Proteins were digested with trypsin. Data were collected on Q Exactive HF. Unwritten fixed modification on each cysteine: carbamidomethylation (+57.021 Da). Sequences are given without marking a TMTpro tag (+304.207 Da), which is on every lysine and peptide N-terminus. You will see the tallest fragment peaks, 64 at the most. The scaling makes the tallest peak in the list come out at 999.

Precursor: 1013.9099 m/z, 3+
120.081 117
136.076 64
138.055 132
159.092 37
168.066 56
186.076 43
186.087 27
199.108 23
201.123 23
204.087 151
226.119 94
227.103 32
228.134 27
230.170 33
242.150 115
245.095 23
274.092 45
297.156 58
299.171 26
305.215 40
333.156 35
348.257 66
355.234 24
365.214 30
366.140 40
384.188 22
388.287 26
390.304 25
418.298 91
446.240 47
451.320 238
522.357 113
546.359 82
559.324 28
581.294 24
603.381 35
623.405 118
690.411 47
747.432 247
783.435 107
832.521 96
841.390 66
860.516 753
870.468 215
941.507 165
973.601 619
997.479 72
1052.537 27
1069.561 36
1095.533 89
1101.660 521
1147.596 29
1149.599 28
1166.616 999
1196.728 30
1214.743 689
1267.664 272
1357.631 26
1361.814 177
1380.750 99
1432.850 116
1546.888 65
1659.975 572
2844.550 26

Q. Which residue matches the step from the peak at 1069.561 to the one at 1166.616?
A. A difference of 97.055 is observed; it matches proline (P), residue mass 97.053.

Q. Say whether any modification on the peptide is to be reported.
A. The answer is no.

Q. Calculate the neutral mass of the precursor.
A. A neutral mass of 3038.708 Da follows from (m/z − 1.00728) × 3.

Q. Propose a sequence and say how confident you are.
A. IQGSGILQLFANLLTPQASCTAK
Probability correct: 0.99

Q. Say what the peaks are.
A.
- 120.08: Imm-F
- 186.09: int(QG)
- 199.11: int(TP)
- 226.12: int(PQ)
- 228.13: int(NL)
- 242.15: int(LQ)
- 297.16: int(PQA)
- 299.17: int(ANL)
- 305.22: whole tag
- 333.16: int(FAN)
- 355.23: int(ILQ)
- 384.19: int(PQAS)
- 390.30: a1
- 418.30: b1
- 446.24: int(LFAN)
- 451.32: y1
- 522.36: y2
- 546.36: b2
- 603.38: b3
- 623.41: y3
- 690.41: b4
- 747.43: b5
- 783.44: y4
- 832.52: a6
- 860.52: b6
- 870.47: y5
- 941.51: y6
- 973.60: b7
- 1052.54: y7-17
- 1069.56: y7
- 1101.66: b8
- 1149.60: y8-17
- 1166.62: y8
- 1196.73: b9-18
- 1214.74: b9
- 1267.66: y9
- 1361.81: b10
- 1380.75: y10
- 1432.85: b11
- 1546.89: b12
- 1659.98: b13

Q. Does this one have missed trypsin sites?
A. Zero missed sites.

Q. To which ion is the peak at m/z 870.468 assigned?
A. It is y5 at m/z 870.468: the last 5 residues (SCTAK), charge 1+.

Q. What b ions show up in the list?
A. b1, b2, b3, b4, b5, b6, b7, b8, b9, b10, b11, b12 and b13.

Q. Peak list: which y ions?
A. y1, y2, y3, y4, y5, y6, y7, y8, y9 and y10.